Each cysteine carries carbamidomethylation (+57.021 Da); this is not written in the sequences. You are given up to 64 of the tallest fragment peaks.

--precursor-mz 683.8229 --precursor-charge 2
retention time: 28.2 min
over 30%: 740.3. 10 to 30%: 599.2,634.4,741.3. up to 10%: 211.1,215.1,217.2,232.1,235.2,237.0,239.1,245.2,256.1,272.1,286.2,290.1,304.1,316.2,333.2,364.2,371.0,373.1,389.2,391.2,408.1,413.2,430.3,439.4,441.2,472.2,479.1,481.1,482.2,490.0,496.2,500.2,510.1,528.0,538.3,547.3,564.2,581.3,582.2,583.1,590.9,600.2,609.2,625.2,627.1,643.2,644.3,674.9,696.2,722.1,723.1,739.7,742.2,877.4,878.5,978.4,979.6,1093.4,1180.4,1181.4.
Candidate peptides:
* VSSDTHPFYTGR (99%)
Formula: C60H87N17O20
Theoretical neutral mass: 1365.6313 Da
Precursor mass error: -0.1 ppm
Share of listed intensity explained: 66%
Bonds covered: 10 of 11
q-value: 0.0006
Source protein: Large ribosomal subunit protein bL31B (rpmE2, O34967)
Specificity: one end was not made by the enzyme
Interpreted peaks: y6 at 740.3; y6 M+1 at 741.3; a6 at 599.2; y11^2 at 634.4; y7 at 877.4; y5 at 643.2; b6 at 627.1; y4 at 496.2; y10^2 at 590.9; y3 at 333.2; y8 at 978.4; b4-18 at 371.0; b6-18 at 609.2; y10 at 1180.4; y7 M+1 at 878.5; y2 at 232.1; b5-18 at 472.2; y10 M+1 at 1181.4; a7 at 696.2; y8 M+1 at 979.6; y9^2 at 547.3; y9 at 1093.4; b3-18 at 256.1; y5 M+1 at 644.3

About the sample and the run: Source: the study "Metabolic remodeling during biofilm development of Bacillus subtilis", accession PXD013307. The sample originates from Bacillus subtilis subsp. subtilis NCIB 3610 = ATCC 6051 = DSM 10. The sample: strain: NCIB 3610; material: pellicle biofilm cells; time: 28 h. Peptides were generated by digestion with trypsin. Fragmentation: HCD. MS2 resolution: low (0.5 m/z tolerance).